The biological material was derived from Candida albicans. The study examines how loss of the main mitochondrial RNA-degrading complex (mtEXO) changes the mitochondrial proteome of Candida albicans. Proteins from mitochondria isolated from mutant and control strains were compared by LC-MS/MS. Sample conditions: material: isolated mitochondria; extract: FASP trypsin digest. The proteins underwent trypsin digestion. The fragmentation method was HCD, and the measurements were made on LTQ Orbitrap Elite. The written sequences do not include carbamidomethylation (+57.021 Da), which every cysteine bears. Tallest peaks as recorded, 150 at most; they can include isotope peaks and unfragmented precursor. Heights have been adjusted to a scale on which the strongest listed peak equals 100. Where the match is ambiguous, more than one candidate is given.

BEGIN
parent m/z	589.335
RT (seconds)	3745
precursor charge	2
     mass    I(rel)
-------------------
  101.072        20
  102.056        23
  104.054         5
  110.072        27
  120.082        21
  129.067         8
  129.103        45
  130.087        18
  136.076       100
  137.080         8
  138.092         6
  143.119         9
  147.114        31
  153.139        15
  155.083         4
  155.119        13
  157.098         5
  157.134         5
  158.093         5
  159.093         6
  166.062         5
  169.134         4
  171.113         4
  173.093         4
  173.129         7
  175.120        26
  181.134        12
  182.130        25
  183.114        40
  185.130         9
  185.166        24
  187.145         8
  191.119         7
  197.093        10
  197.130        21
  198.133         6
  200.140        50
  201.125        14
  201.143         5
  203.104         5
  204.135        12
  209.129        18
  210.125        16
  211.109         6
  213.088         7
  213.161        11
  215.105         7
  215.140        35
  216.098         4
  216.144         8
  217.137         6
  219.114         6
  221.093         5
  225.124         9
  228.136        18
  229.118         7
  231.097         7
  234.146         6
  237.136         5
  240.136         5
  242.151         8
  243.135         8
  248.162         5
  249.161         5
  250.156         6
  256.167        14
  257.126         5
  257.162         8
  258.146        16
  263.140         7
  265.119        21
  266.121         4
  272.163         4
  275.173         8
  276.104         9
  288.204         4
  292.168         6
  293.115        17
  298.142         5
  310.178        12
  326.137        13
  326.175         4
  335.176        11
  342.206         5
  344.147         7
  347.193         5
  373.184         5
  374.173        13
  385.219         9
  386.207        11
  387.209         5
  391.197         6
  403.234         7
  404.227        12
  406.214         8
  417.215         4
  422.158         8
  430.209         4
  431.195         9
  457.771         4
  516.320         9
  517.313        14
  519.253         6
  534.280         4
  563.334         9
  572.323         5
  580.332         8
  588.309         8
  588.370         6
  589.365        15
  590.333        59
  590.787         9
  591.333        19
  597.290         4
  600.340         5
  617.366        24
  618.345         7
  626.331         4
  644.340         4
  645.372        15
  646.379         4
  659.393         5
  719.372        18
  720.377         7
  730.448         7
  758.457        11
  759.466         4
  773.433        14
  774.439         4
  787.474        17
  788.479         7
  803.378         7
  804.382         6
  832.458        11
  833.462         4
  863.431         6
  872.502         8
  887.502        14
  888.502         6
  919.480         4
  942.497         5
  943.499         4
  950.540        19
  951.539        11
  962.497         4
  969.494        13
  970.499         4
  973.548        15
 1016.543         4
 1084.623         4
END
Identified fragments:
136.076: Y immonium
200.140: a2
129.103: y1-H2O
147.114: y1
617.366: y5
101.072: a1
950.540: y8
228.136: b2
130.087: y1-NH3
787.474: y7
258.146: y2-NH3
210.125: b2-H2O
374.173: b3-NH3
386.207: y3-NH3
951.539: y8 isotope
516.320: y4
431.195: b4-NH3
385.219: y3-H2O
257.162: y2-H2O
137.080: Y immonium isotope
580.332: p-H2O^2+
275.173: y2
403.234: y3
730.448: y6
788.479: y7 isotope
391.197: b3
211.109: b2-NH3
373.184: b3-H2O
600.340: y5-NH3
201.143: a2 isotope
387.209: y3-NH3 isotope
272.163: int GIT
430.209: b4-H2O
644.340: b6-H2O
Suggested sequence: QVYGITLQQK, 0.99
PTMs: none
Molecular formula: C53H88N14O16
Explained intensity: 32%
Cleavages seen: 8 of 9
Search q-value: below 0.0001
Taxon: Candida albicans
Observed mass: 1176.655 Da